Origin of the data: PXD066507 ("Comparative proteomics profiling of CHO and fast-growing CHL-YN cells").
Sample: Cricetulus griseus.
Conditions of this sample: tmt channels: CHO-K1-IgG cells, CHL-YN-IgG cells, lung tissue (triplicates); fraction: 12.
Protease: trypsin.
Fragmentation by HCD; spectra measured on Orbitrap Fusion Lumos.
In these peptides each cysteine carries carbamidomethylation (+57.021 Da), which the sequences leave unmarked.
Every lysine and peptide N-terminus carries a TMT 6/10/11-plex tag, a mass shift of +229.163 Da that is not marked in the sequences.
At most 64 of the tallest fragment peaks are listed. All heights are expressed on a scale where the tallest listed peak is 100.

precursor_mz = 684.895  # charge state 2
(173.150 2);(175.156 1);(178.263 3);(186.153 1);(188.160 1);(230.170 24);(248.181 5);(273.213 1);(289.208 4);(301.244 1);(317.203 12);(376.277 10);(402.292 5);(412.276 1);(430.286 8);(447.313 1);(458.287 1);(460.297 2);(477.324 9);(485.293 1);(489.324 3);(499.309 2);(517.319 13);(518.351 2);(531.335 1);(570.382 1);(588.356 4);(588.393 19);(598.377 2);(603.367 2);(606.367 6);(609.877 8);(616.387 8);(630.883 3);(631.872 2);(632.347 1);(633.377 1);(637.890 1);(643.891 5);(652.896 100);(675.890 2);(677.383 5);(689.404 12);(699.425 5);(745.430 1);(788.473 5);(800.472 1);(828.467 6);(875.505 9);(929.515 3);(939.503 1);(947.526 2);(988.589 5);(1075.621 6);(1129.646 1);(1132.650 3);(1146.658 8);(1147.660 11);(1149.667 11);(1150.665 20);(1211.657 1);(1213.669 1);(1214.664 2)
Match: SLSVM[Oxidation]ETK [0.99]
PTMs: oxidation on M5 | Chemical formula: C53[13C]8H107N11[15N]2O19S | Explained intensity: 70% | Cleavages seen: 7 of 7 | Organism: Cricetulus griseus | Order taken from the database: none
Explained peaks:
m/z 230.170: tag ion
m/z 289.208: a1
m/z 317.203: b1
m/z 376.277: y1
m/z 402.292: a2
m/z 412.276: b2-H2O
m/z 430.286: b2
m/z 460.297: y2-NH3
m/z 477.324: y2
m/z 489.324: a3
m/z 499.309: b3-H2O
m/z 517.319: b3
m/z 588.356: y3-H2O
m/z 588.393: a4
m/z 598.377: b4-H2O
m/z 606.367: y3
m/z 616.387: b4
m/z 652.896: precursor-CH4SO++
m/z 675.890: precursor-H2O++
m/z 689.404: y4-CH4SO
m/z 699.425: b5-CH4SO
m/z 788.473: y5-CH4SO
m/z 828.467: b6-CH4SO
m/z 875.505: y6-CH4SO
m/z 929.515: b7-CH4SO
m/z 939.503: y6
m/z 988.589: y7-CH4SO